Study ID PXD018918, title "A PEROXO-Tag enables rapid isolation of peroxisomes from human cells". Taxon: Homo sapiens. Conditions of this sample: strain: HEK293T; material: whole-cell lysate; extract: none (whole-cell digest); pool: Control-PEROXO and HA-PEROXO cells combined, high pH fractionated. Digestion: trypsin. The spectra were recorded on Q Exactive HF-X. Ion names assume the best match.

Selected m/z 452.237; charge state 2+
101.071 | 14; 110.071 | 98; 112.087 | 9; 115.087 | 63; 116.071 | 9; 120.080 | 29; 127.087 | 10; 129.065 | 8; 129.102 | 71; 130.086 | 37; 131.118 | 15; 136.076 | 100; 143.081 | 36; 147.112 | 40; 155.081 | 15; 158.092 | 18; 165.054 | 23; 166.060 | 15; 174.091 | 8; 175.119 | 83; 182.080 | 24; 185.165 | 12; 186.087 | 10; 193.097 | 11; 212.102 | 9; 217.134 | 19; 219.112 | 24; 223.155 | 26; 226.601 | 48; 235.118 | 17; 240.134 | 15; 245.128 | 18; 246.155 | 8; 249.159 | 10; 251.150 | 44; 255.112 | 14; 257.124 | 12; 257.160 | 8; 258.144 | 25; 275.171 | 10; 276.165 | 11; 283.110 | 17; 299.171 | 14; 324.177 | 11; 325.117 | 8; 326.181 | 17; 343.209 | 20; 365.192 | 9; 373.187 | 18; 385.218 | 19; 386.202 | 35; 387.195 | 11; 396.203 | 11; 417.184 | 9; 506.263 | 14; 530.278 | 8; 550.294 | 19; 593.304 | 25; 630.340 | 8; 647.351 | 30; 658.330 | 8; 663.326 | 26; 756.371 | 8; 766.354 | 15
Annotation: [(147.112, "y1 +K"), (275.171, "y2 +Q"), (550.294, "y4 +FQ"), (647.351, "y5 +P"), (324.177, "y5++"), (143.081, "b2 +AA"), (257.124, "b3 +N"), (129.102, "y1-H2O"), (130.086, "y1-NH3"), (257.160, "y2-H2O"), (258.144, "y2-NH3"), (385.218, "y3-H2O"), (386.202, "y3-NH3"), (115.087, "a2"), (373.187, "internal PFQ"), (101.071, "imm(Q)"), (120.080, "imm(F)")]
Assignment: AANPFQQK (very strong, 99%)
Modified residues: none
Bonds covered: 5 of 7
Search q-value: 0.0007
Protein's organism: Homo sapiens
Stretches of unproven order: F5-Q6